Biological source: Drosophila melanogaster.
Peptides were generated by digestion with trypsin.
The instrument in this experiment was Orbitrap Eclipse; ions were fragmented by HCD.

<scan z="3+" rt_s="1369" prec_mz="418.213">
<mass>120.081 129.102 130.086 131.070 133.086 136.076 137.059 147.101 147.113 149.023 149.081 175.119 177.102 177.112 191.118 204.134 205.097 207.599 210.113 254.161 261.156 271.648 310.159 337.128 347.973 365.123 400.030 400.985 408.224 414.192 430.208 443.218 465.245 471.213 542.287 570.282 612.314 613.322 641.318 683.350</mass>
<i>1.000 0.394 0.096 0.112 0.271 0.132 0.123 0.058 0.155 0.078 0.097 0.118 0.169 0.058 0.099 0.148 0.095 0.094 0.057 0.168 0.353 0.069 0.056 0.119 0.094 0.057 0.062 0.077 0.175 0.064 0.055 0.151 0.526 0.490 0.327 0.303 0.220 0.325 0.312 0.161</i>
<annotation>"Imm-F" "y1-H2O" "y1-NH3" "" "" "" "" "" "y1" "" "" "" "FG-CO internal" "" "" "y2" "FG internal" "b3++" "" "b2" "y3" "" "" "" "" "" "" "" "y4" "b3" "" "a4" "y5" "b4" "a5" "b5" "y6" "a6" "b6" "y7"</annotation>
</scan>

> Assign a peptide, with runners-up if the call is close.
1) RPC[+57.0215]GVAFGFGGK (0.99)